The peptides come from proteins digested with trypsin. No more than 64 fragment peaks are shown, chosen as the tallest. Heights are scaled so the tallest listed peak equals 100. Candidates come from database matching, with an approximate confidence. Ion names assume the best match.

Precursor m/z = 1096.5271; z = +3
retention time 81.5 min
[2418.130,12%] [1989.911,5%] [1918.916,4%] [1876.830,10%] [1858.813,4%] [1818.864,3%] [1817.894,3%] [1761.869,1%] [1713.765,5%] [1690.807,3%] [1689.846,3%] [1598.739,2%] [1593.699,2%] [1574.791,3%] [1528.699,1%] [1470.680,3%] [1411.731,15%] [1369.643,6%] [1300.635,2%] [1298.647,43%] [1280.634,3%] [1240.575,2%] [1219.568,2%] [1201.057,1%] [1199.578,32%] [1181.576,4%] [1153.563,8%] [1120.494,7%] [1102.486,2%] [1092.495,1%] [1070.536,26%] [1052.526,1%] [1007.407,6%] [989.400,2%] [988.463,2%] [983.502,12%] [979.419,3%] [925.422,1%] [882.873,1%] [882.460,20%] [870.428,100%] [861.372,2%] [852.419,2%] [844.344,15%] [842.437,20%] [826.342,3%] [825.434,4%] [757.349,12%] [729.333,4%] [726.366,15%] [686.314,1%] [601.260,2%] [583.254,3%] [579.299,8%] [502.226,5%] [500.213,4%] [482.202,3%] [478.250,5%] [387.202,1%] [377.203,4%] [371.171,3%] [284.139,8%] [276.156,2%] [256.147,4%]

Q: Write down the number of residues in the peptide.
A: 30 residues in total.

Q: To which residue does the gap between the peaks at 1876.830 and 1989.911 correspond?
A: The spacing comes out at 113.081. That corresponds to leucine or isoleucine (L/I), residue mass 113.084.

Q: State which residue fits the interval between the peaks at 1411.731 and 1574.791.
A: Measured gap 163.060 versus residue mass 163.063: a match to tyrosine (Y).

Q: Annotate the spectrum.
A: 276.156: y2 +EK, 377.203: y3 +T, 478.250: y4 +T, 579.299: y5 +T, 726.366: y6 +F, 825.434: y7 +V, 882.460: y8 +G, 983.502: y9 +T, 1070.536: y10 +S, 1199.578: y11 +E, 1298.647: y12 +V, 1411.731: y13 +I, 1574.791: y14 +Y, 1689.846: y15 +D, 1817.894: y17 +GA, 1918.916: y18 +T, 2418.130: y22, 387.202: b3 +TER, 502.226: b4 +D, 686.314: b6 +PS, 757.349: b7 +A, 870.428: b8 +I, 1153.563: b10 +PW, 1240.575: b11 +S, 1369.643: b12 +E, 1470.680: b13 +T, 1598.739: b15 +GA, 1713.765: b16 +D, 1876.830: b17 +Y, 1989.911: b18 +I, 1052.526: y10-H2O, 1181.576: y11-H2O, 1280.634: y12-H2O, 1201.057: y22-NH3^2+, 852.419: b8-H2O, 1858.813: b17-H2O, 842.437: a8, 256.147: internal PW-CO, 284.139: internal PW, 371.171: internal PWS, 500.213: internal PWSE, 601.260: internal PWSET

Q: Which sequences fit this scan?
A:
#1 TERDPSAIPWSETGADYIVESTGVFTTTEK | 99%

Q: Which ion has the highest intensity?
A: Peak m/z 870.428 -> b8: the first 8 residues (TERDPSAI), charge 1+.

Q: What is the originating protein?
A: Glyceraldehyde-3-phosphate dehydrogenase (GPD, Q8WZN0), residues 77 to 106.